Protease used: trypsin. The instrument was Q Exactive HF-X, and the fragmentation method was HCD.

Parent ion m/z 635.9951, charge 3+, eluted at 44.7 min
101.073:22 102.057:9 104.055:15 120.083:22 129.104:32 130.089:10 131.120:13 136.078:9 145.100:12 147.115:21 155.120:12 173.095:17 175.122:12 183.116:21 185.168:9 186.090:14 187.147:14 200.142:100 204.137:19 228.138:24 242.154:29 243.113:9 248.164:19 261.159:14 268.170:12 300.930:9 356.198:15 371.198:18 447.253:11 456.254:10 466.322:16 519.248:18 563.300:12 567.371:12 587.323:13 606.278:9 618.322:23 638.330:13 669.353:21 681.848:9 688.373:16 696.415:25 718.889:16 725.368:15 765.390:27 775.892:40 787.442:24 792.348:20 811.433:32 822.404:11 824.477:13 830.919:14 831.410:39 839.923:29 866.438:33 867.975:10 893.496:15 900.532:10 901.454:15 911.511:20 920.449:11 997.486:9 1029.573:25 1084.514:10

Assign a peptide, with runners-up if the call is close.
NLQTSLESLKADNDETK
Match probability: 99%

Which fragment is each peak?
147.115 = y1, 248.164 = y2, 606.278 = y5, 792.348 = y7, 920.449 = y8, 681.848 = y12(2+), 725.368 = y13(2+), 775.892 = y14(2+), 839.923 = y15(2+), 228.138 = b2, 356.198 = b3, 765.390 = b14(2+), 129.104 = y1-H2O, 130.089 = y1-NH3, 830.919 = y15-H2O(2+), 831.410 = y15-NH3(2+), 200.142 = a2, 101.073 = immonium Q, 102.057 = immonium E
Probably mixed in: RPVITEQSMTFVEENK (3+), giving 261.159 = y2, 466.322 = b4, 519.248 = y4, 567.371 = b5, 618.322 = y5, 696.415 = b6, 824.477 = b7, 866.438 = y7, 911.511 = b8, 997.486 = y8, 1084.514 = y9